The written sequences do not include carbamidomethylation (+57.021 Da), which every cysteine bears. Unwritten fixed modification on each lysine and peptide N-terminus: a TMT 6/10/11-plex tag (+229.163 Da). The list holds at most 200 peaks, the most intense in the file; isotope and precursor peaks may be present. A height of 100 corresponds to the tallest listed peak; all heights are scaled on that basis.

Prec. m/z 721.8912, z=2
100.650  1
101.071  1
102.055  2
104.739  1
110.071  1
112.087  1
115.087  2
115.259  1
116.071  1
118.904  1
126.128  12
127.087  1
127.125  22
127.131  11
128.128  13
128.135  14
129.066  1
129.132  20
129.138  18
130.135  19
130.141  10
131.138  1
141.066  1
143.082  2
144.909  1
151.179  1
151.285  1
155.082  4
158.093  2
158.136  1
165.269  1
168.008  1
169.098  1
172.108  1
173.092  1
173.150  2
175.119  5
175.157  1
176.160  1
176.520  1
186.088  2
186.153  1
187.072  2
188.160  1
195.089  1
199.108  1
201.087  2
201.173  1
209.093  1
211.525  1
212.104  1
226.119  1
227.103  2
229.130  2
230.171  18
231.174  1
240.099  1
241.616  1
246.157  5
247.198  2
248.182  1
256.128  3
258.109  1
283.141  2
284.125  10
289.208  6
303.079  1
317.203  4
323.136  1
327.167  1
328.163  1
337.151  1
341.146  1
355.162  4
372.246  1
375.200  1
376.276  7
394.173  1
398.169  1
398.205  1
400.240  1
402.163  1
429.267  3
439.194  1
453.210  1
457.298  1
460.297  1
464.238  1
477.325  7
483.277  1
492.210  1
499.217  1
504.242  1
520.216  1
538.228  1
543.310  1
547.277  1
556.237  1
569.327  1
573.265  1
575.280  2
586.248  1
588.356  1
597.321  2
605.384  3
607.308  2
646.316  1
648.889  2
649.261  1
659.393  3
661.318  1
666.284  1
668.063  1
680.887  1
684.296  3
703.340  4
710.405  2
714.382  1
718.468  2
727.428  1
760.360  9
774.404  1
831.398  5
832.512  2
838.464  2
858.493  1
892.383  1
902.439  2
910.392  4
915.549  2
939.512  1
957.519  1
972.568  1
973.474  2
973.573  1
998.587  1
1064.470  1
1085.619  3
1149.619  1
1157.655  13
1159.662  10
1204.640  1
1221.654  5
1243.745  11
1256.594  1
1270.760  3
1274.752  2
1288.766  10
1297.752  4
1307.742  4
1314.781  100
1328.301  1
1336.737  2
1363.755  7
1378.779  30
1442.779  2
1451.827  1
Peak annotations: 376.276 is y1; 477.325 is y2; 605.384 is y3; 718.468 is y4; 832.512 is y5; 317.203 is b1; 464.238 is b2; 460.297 is y2-NH3; 588.356 is y3-NH3; 915.549 is y6-CH4SO; 400.240 is b2-CH4SO; 547.277 is b3-CH4SO; 661.318 is b4-CH4SO; 774.404 is b5-CH4SO; 289.208 is a1; 1442.779 is precursor; 101.071 is Q immonium; 230.171 is whole tag; 126.128 is tag reporter; 127.125 is tag reporter; 127.131 is tag reporter; 128.128 is tag reporter; 128.135 is tag reporter; 129.132 is tag reporter; 129.138 is tag reporter; 130.135 is tag reporter; 130.141 is tag reporter; 131.138 is tag reporter; 231.174 is whole tag 13C
Peptide matches:
1. SM(+15.99)M(+15.99)NLQTK 90%
PTMs: oxidation on M2 and oxidation on M3
Mass error: +0.3 ppm
Intensity explained: 36%
Backbone bonds with an ion: 7 of 7
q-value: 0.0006
Source protein: DNA topoisomerase 1 (TOP1, P11387)
Residues: 643-650
Measured neutral mass: 1441.768 Da
Residues whose order the peaks leave open: none

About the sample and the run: The sample derives from Homo sapiens. The sample: strain: iPSC line with NKX2-1 GFP and SFTPC tdTomato reporters; material: iPSC-derived alveolar epithelial type 2 cells; genotype: doxycycline-inducible KRAS G12D in AAVS1; extract: whole proteome; tmt mix: doxycycline vs vehicle. Digested with trypsin. The experiment used Q Exactive HF-X as its mass spectrometer. The software merged each recognised isotope cluster into one peak at charge 1.